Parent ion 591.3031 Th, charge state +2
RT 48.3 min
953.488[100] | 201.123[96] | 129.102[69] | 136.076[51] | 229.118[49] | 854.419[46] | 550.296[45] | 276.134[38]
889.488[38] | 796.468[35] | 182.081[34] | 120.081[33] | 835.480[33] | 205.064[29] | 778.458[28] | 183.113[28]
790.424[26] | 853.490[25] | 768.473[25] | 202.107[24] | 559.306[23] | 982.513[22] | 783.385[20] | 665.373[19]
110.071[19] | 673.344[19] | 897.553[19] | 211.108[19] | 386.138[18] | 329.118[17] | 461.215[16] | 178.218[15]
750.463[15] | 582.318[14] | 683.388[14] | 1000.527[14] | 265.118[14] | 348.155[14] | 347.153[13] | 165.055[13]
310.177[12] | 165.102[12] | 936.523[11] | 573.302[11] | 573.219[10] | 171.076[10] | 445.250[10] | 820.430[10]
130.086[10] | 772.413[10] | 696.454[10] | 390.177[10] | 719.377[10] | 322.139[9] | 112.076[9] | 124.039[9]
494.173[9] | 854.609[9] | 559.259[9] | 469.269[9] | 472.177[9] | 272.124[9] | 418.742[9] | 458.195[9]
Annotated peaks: y1 +Y 182.081, y2 +M[+15.9949] 329.118, y3 +G 386.138, y6 +RQL 783.385, y7 +A 854.419, y8 +V 953.488, b2 +EV 229.118, b6 683.388, b7 +L 796.468, b8 +G 853.490, b9 +M[+15.9949] 1000.527, y2-CH4SO 265.118, y3-CH4SO 322.139, y7-CH4SO 790.424, y8-CH4SO 889.488, b2-H2O 211.108, b3-H2O 310.177, b6-H2O 665.373, b7-H2O 778.458, b8-H2O 835.480, b9-CH4SO 936.523, b9-H2O 982.513, a2 201.123, a7 768.473, prec-CH4SO++ 559.306, GM[+15.9949] internal 205.064, Imm-Y 136.076
Rank 1: EVVARQLGM[+15.9949]Y
Probability correct: 99%
PTMs: oxidation on M9
Molecular formula: C51H84N14O16S
Calculated mass: 1180.5910 Da
Cleavages seen: 7 of 9
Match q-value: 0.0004
Protein: Excitatory amino acid transporter 2 (SLC1A2, P43004)
Observed mass: 1180.592 Da

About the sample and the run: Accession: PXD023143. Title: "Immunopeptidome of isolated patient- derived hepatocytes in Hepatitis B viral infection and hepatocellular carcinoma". The sample was sourced from Homo sapiens. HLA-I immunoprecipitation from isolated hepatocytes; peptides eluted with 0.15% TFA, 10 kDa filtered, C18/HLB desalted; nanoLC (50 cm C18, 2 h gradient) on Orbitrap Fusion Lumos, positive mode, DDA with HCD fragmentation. The sample: extract: HLA-I bound peptides (immunoprecipitation). Measurement was carried out with no protease digestion. Fragmentation: HCD; instrument: Orbitrap Fusion Lumos.